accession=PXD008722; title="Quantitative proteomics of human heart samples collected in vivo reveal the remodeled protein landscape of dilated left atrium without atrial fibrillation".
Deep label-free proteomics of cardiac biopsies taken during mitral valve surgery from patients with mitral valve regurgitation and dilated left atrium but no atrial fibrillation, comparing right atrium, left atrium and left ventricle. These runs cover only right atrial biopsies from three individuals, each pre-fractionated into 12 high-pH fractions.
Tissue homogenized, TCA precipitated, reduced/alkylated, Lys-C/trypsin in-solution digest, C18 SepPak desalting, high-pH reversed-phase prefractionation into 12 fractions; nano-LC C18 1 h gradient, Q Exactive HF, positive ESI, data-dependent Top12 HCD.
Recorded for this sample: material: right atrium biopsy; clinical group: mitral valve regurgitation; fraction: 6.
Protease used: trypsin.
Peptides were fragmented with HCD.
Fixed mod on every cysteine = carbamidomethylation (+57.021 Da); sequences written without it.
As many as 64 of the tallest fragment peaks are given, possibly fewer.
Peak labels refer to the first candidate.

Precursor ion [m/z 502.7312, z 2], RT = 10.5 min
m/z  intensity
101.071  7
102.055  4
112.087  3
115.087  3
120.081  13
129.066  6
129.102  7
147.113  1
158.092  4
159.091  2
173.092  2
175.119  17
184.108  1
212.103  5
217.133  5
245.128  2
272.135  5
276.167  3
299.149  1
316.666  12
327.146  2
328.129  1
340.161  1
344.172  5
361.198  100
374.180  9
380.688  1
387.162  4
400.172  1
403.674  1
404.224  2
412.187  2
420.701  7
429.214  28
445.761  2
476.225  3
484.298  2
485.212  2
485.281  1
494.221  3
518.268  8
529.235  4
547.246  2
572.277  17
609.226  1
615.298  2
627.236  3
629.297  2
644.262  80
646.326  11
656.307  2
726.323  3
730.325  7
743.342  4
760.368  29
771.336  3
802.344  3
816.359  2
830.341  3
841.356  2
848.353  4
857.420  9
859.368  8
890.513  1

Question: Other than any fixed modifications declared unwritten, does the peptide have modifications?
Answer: No, none to report.

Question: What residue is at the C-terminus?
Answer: Arginine, R.

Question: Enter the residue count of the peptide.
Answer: A total of 8 residues.

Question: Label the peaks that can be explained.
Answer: 175.12: y1 +R | 361.20: y2 +W | 476.23: y3 +D | 316.67: y4++ +R | 374.18: y5++ +D | 129.07: b2 +GA | 529.24: b5 +EDR | 644.26: b6 +D | 830.34: b7 +W | 158.09: y1-NH3 | 344.17: y2-NH3 | 615.30: y4-NH3 | 730.33: y5-NH3 | 859.37: y6-NH3 | 627.24: b6-NH3 | 101.07: a2 | 802.34: a7 | 494.22: precursor-NH3++ | 272.14: DR internal | 387.16: DRD internal | 102.06: imm(E) | 112.09: imm(R-NH3) | 159.09: imm(W)

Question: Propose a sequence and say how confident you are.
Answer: GAEDRDWR
Match probability: 0.99
Close rivals: none
Likely also present: FPNQNQTR (2+), giving 245.13: b2 | 276.17: y2 | 404.22: y3 | 518.27: y4 | 646.33: y5 | 760.37: y6 | 857.42: y7